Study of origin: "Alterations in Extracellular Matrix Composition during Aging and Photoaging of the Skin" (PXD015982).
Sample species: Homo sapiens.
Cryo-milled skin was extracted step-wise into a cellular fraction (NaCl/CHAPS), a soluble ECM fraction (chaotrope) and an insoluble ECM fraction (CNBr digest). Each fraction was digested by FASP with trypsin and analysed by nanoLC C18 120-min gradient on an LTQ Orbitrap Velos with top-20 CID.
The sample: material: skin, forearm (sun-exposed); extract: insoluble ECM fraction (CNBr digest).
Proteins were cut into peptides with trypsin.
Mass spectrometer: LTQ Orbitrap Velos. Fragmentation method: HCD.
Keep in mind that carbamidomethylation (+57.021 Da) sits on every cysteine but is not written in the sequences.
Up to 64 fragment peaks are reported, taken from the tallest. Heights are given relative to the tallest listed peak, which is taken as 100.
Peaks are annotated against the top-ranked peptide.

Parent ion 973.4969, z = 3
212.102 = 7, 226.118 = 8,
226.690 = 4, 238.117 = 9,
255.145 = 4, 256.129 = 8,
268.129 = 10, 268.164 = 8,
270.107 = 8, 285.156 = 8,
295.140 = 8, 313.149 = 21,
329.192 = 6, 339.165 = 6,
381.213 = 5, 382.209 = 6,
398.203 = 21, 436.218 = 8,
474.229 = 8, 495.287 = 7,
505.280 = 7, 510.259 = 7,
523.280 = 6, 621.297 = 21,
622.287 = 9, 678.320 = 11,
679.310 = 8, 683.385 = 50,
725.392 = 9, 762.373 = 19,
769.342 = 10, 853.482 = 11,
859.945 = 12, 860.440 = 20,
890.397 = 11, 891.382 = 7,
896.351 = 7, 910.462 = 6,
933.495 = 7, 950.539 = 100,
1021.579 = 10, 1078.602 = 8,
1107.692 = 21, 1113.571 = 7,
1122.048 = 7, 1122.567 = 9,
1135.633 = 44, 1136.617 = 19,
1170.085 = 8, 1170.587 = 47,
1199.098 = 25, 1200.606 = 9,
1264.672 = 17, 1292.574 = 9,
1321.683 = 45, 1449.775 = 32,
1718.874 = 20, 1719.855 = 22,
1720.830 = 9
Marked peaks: y3 at 329.192, y7 at 683.385, y9 at 853.482, y10 at 950.539, y11 at 1021.579, y12 at 1078.602, y13 at 1135.633, y14 at 1264.672, y15 at 1321.683, y16 at 1449.775, y16²⁺ at 725.392, y19 at 1718.874, y19²⁺ at 859.945, y26²⁺ at 1170.085, b3 at 256.129, b4 at 313.149, b6 at 523.280, b14 at 1200.606, y2-NH3 at 255.145, b3-H2O at 238.117, b4-H2O at 295.140, b6-H2O at 505.280, a4 at 285.156, a6 at 495.287, int(QP) at 226.118, int(GPP[+15.9949]) at 268.129, int(GPI) at 268.164, int(PGD) at 270.107, int(P[+15.9949]GPA) at 339.165, int(IGPP[+15.9949]) at 381.213, int(PGDK) at 398.203, int(PP[+15.9949]GPA) at 436.218, y19²⁺ iso1 at 860.440
Matches: {"GPTGPIGPP[+15.9949]GPAGQPGDKGEGGAPGLP[+15.9949]GIAGPR": "55%", "GPTGPIGP[+15.9949]PGPAGQPGDKGEGGAPGLP[+15.9949]GIAGPR": "15%"}
These differ only in where the modification sits.
Precursor neutral mass: 2917.469 Da